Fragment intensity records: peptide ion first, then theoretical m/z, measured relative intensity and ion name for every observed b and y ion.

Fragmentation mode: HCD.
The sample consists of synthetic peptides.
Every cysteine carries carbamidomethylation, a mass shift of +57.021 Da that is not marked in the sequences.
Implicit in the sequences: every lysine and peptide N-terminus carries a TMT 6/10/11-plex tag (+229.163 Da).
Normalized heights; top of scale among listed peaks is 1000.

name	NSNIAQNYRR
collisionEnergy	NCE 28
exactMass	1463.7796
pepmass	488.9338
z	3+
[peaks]
(166.114; 20) <y2^2>
(175.119; 660) <y1>
(247.645; 40) <y3^2>
(304.667; 50) <y4^2>
(331.220; 30) <y2>
(344.213; 70) <b1>
(368.696; 50) <y5^2>
(404.215; 80) <y6^2>
(431.245; 130) <b2>
(460.757; 30) <y7^2>
(494.283; 40) <y3>
(517.778; 50) <y8^2>
(545.288; 1000) <b3>
(561.294; 90) <y9^2>
(608.326; 100) <y4>
(645.841; 400) <b9^2>
(658.372; 440) <b4>
(729.409; 230) <b5>
(736.385; 90) <y5>
(807.422; 60) <y6>
(857.468; 50) <b6>
(971.511; 30) <b7>

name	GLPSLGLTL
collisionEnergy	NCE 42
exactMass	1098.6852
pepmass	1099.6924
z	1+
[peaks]
(233.150; 40) <y2>
(287.192; 1000) <b1>
(400.276; 580) <b2>
(497.328; 60) <b3>
(584.361; 190) <b4>
(697.445; 50) <b5>
(754.466; 90) <b6>
(867.550; 10) <b7>

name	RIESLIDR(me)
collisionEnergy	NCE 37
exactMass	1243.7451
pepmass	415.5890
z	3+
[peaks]
(189.135; 1000) <y1>
(193.639; 200) <b1^2>
(209.126; 10) <y3^2>
(265.668; 10) <y4^2>
(304.162; 300) <y2>
(314.703; 210) <b3^2>
(358.219; 180) <b4^2>
(386.271; 50) <b1>
(414.761; 200) <b5^2>
(417.246; 640) <y3>
(471.303; 70) <b6^2>
(528.816; 230) <b7^2>
(530.330; 210) <y4>
(617.362; 280) <y5>
(628.398; 20) <b3>
(715.430; 40) <b4>
(746.404; 80) <y6>
(828.514; 50) <b5>
(859.488; 70) <y7>

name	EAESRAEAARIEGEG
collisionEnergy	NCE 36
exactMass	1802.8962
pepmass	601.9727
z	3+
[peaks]
(359.213; 91) <b1>
(401.716; 182) <b5^2>
(430.250; 91) <b2>
(501.756; 91) <b7^2>
(559.292; 636) <b3>
(623.313; 1000) <y12^2>
(723.353; 91) <y14^2>
(802.405; 182) <y8>
(1002.505; 91) <b7>

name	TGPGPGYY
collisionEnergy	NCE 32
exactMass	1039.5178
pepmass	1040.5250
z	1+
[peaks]
(331.218; 720) <b1>
(345.145; 50) <y2>
(388.239; 1000) <b2>
(485.292; 130) <b3>
(499.219; 420) <y4>
(542.314; 880) <b4>
(556.240; 90) <y5>
(653.293; 330) <y6>
(696.388; 350) <b6>
(710.314; 240) <y7>
(859.451; 200) <b7>